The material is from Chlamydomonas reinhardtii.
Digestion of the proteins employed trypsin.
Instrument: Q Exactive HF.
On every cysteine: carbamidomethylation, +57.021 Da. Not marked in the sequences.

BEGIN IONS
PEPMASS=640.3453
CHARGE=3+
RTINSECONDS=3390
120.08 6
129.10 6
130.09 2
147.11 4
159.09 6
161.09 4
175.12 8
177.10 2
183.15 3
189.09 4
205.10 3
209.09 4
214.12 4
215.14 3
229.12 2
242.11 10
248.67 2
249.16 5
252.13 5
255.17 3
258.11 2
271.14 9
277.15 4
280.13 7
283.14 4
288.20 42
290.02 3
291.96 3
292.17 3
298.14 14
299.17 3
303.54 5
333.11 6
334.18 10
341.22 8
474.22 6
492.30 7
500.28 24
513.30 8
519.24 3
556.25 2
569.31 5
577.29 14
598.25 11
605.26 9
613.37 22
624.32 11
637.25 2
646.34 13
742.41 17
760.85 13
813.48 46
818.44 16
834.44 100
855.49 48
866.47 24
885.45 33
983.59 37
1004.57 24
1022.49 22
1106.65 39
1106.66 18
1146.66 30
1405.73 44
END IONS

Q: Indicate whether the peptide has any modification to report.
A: No, there is none to report.

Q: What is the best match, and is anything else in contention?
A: TSAAALGSNYKLEIPDLR
Confidence: 99%

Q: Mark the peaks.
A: a2 (161.09) | y1 (175.12) | b2 (189.09) | AAA internal (214.12) | b3-H2O (242.11) | y2 (288.20) | y8^2+ (492.30) | y4 (500.28) | y5 (613.37) | y6 (742.41) | y7 (855.49) | y8 (983.59) | y9 (1146.66)

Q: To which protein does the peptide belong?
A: V-type proton ATPase subunit C (CHLRE_06g250250v5, A8HYU2), residues 26 to 43.

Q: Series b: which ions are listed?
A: b2.

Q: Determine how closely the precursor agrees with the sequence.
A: Calculated m/z 640.3459 implies an error of -1.0 ppm.

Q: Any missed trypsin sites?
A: Number missed: 1, directly after K11.